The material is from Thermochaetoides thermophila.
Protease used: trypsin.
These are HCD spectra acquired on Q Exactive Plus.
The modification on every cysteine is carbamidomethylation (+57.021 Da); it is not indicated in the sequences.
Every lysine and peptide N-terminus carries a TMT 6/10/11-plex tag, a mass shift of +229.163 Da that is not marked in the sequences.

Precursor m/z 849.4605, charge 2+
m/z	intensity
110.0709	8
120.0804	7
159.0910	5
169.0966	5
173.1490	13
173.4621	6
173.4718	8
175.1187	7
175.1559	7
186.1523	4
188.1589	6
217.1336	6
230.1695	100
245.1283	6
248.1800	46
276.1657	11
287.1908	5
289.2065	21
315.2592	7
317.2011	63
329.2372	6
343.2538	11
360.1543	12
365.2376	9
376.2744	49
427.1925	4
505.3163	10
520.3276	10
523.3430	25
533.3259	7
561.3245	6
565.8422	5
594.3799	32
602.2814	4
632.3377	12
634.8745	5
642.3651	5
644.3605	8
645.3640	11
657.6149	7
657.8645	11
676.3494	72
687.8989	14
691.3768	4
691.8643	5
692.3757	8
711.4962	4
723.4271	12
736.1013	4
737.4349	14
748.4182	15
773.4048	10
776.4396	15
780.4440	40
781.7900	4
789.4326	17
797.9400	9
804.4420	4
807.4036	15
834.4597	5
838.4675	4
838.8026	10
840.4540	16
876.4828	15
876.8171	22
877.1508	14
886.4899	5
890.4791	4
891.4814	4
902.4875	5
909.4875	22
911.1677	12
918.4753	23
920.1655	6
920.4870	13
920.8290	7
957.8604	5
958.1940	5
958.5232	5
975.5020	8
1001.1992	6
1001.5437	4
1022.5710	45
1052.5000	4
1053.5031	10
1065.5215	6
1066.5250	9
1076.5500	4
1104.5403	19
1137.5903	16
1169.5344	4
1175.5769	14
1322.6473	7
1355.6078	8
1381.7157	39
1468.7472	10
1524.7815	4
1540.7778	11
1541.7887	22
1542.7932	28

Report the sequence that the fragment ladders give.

Charge 2+ and m/z 849.4605 put the neutral mass of the precursor at 1696.906 Da.

y series (read from the C-terminus; start 19.018, water plus a proton):
y1 376.2744: +357.2566 = K(+229.16)
y2 523.3430: +147.0686 = F
y3 594.3799: +71.0369 = A
y4 723.4271: +129.0472 = E
y5 780.4440: +57.0169 = G
y6 909.4875: +129.0435 = E
y7 1022.5710: +113.0835 = L/I
y8 1137.5903: +115.0193 = D
y10 1381.7157: +244.1254 = a gap consistent with F + P, or L/I + M
Remaining mass between the last y ion and MH+: 316.20 = S with the terminal +229.16

b series, reading in from the N-terminus, initial value a proton (1.007):
b1 317.2011: +316.1938 = S with the terminal +229.16
b3 561.3245: +244.1234 = a gap consistent with F + P, or L/I + M
b4 676.3494: +115.0249 = D
b5 789.4326: +113.0832 = L/I
b6 918.4753: +129.0427 = E
b7 975.5020: +57.0267 = G
b8 1104.5403: +129.0383 = E
b9 1175.5769: +71.0366 = A
b10 1322.6473: +147.0704 = F
How far from the last b ion to MH+ minus water? 357.26 = K(+229.16)

Result: S<244.1234>DLEGEAFK, incomplete where a mass is shown. Read L as L or I.

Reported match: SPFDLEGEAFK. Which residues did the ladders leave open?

Gap 244.1234 -> PF (244.121)
The whole peptide comes to 1696.908 Da, against 1696.906 measured.

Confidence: 99%
Assignments:
- 120.0804: imm(F)
- 217.1336: internal-PF-CO
- 230.1695: cleaved tag
- 245.1283: internal-PF
- 289.2065: a1
- 317.2011: b1
- 360.1543: internal-PFD
- 376.2744: y1
- 523.3430: y2
- 533.3259: a3
- 561.3245: b3
- 594.3799: y3
- 602.2814: internal-PFDLE
- 676.3494: b4
- 723.4271: y4
- 780.4440: y5
- 789.4326: b5
- 840.4540: precursor-H2O++
- 890.4791: a6
- 891.4814: y6-H2O
- 909.4875: y6
- 918.4753: b6
- 975.5020: b7
- 1022.5710: y7
- 1076.5500: a8
- 1104.5403: b8
- 1137.5903: y8
- 1175.5769: b9
- 1322.6473: b10
- 1381.7157: y10